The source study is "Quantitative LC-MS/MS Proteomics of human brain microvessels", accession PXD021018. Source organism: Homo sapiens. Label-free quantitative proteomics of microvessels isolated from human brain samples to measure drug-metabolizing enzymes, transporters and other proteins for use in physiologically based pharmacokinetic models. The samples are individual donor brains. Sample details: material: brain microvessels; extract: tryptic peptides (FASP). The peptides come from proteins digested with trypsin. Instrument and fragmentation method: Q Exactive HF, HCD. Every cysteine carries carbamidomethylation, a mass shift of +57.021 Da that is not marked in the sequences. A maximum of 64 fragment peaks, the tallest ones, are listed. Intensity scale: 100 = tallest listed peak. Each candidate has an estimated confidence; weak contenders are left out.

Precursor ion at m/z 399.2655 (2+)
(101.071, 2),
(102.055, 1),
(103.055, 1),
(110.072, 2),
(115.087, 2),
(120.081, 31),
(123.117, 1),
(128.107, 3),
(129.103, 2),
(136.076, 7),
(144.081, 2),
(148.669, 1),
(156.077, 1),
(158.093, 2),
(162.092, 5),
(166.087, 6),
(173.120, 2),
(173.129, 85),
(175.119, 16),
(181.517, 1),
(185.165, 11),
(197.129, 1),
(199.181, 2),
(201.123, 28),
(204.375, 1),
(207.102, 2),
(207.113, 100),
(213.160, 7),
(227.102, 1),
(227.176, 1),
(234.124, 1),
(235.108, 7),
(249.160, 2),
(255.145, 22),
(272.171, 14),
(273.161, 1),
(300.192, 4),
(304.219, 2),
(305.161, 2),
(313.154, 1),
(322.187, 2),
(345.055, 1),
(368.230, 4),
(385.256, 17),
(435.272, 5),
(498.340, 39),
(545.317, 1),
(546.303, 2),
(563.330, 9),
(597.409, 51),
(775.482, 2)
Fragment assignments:
175.119 y1+
272.171 y2+
385.256 y3+
498.340 y4+
597.409 y5+
201.123 b2+
300.192 b3+
158.093 y1-NH3+
255.145 y2-NH3+
368.230 y3-NH3+
173.129 a2+
185.165 int(LV-CO)
199.181 int(LL-CO)
213.160 int(LV)
227.176 int(LL)
Shortlist:
  SLVLLPR 99%
Formula: C37H68N10O9; Precursor error: -0.8 ppm; Intensity explained: 58%; Protein match: Laminin subunit beta-2 (LAMB2, P55268); Organism: Homo sapiens; Measured neutral mass: 796.516 Da; Order not shown by the fragments: S1-L2